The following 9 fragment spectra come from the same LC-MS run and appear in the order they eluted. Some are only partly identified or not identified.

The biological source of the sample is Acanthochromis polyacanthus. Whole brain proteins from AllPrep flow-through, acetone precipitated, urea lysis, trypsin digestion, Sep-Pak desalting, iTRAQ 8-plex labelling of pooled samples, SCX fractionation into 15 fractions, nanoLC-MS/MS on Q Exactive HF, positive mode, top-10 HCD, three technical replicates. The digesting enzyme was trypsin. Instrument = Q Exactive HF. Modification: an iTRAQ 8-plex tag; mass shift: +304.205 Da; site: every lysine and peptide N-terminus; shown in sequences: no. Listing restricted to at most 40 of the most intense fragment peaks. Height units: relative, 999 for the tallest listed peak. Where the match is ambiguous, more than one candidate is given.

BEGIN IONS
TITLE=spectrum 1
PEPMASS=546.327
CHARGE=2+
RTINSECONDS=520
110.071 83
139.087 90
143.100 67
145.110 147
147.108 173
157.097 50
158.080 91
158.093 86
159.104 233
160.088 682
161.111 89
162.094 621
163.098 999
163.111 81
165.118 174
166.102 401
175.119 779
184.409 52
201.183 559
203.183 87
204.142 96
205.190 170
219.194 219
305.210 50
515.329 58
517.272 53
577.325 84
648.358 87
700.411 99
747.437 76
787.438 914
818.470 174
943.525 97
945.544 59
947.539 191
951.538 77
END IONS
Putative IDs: {"SGQAVAVR": "strong, 90%"}
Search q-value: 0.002
Fragment matches:
175.119 → y1
515.329 → y5
700.411 → y7
577.325 → b3
648.358 → b4
747.437 → b5
818.470 → b6
158.093 → y1-NH3
305.210 → cleaved tag

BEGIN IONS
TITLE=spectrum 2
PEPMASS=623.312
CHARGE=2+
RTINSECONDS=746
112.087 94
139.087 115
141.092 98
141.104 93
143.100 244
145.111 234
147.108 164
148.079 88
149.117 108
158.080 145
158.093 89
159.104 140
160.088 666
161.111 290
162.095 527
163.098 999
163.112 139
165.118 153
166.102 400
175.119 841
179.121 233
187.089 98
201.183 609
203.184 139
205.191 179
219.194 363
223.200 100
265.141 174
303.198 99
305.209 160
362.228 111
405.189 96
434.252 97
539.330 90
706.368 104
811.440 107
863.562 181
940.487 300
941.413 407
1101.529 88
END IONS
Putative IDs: {"GAGYESAMR": "very weak, 35%"}
Fragment matches:
175.119 → y1
362.228 → b1
158.093 → y1-NH3
112.087 → immonium R-NH3

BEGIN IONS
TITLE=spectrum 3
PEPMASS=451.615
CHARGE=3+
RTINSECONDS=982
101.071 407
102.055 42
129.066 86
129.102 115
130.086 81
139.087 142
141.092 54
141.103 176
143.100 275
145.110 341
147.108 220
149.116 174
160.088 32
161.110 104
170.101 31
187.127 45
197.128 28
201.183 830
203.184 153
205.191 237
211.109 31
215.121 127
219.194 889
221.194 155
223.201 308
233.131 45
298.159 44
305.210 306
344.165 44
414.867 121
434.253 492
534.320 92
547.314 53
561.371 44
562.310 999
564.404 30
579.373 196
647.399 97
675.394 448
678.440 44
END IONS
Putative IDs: unassigned

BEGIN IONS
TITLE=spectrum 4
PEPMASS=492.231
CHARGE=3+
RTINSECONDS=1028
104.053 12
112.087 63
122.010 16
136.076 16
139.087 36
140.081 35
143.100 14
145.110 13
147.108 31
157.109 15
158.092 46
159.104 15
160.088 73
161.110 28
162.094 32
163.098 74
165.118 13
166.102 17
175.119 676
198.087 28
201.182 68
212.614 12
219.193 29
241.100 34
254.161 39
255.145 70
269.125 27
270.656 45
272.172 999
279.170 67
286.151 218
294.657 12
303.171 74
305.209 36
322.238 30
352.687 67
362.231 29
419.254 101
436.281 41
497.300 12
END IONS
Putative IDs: not identified

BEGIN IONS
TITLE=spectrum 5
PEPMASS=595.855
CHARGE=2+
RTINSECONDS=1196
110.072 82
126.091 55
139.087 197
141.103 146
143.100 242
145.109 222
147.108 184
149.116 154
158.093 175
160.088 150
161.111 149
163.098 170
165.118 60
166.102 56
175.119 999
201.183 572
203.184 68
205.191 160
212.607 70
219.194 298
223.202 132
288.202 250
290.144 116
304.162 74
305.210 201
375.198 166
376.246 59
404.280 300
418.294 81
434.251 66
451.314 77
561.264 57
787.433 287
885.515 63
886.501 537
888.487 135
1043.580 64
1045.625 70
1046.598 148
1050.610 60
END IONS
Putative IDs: {"VLIGEAER": "moderate, 75%"}
Fragment matches:
175.119 → y1
304.162 → y2
375.198 → y3
561.264 → y5
787.433 → y7
404.280 → b1
158.093 → y1-NH3
305.210 → cleaved tag

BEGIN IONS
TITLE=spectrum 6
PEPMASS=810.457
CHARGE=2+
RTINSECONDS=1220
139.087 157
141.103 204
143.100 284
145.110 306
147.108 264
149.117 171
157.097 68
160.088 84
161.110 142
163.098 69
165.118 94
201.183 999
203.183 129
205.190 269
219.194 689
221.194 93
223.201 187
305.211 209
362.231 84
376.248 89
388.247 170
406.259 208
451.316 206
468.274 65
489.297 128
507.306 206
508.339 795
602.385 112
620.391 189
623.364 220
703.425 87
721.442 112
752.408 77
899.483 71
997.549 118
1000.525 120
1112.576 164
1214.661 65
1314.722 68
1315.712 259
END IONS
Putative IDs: no peptide assigned

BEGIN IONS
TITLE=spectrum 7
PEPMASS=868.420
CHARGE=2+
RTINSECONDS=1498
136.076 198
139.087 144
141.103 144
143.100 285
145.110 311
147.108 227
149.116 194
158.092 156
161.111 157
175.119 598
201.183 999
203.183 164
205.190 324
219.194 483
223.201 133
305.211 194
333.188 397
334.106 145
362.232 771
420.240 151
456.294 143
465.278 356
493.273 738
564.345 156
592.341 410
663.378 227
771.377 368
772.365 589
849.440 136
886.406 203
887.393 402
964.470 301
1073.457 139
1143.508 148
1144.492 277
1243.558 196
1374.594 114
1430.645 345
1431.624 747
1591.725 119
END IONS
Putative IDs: unidentified
Part of the spectrum fits: GMVAADDFYQGTR, 2+, precursor 867.92. Ions: y1 175.119, y3 333.188, b2 493.273, b3 592.341, b4 663.378, y6 771.377, b6 849.440, y7 886.406, b7 964.470, y10 1143.508

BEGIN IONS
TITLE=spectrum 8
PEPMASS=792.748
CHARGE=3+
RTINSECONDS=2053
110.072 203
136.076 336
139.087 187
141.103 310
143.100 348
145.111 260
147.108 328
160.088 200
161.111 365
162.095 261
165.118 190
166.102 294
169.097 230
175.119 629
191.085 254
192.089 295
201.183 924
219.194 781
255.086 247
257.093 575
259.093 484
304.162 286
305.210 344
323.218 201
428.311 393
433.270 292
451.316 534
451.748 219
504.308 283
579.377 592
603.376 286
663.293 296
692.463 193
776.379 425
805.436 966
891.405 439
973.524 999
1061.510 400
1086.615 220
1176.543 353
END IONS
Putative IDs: no peptide assigned

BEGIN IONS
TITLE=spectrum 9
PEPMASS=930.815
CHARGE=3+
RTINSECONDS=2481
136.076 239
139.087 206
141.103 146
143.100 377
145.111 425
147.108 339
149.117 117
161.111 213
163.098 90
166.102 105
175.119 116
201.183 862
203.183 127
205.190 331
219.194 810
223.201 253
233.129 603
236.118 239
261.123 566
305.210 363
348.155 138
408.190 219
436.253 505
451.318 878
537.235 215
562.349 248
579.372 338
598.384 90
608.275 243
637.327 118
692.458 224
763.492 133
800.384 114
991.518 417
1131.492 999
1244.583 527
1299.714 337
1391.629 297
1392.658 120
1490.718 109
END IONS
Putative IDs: unknown
Part of the spectrum fits: MSNYDTDLFVPYFEAIQK, 3+, precursor 930.48. Ions: y1 451.318, y2 579.372, b3 637.327, y3 692.458, b7 1131.492, b8 1244.583, b10 1490.718